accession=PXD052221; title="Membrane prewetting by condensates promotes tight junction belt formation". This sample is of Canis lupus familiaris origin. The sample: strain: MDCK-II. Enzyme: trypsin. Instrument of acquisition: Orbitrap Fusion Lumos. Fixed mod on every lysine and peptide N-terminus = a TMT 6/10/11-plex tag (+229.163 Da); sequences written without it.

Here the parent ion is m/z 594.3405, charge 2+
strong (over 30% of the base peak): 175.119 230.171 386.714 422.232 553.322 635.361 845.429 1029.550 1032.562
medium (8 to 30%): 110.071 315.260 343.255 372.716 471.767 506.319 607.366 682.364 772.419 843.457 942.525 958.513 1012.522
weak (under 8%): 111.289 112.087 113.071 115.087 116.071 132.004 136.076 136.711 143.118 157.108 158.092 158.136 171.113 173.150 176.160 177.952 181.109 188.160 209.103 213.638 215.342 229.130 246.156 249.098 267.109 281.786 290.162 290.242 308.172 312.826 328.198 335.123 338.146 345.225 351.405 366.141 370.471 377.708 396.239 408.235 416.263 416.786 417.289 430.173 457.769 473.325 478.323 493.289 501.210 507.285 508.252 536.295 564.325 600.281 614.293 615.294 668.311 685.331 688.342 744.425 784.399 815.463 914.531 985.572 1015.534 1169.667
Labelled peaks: 386.714 b4²⁺, 635.361 b3, 230.171 whole tag, 175.119 y1, 553.322 y4, 845.429 y6, 772.419 b4, 343.255 b1, 315.260 a1, 110.071 H immonium, 506.319 b2, 682.364 y5, 607.366 a3, 158.092 y1-NH3, 744.425 a4, 416.263 y3, 507.285 b6²⁺, 430.173 int(YEH), 536.295 y4-NH3, 267.109 int(EH), 377.708 b4-H2O²⁺, 478.323 a2, 112.087 R-NH3 immonium, 157.108 y1-H2O, 508.252 int(EHLQ), 249.098 int(EH-H2O), 136.076 Y immonium
Call: LYEHLQR [probable, 85%]
Formula: C51[13C]4H87N14[15N]O14
Monoisotopic mass: 1186.6661 Da
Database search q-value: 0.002
Protein: Cullin-9 (CUL9, A0A8C0N1E3)
Taxon: Canis lupus
Measured neutral mass: 1186.666 Da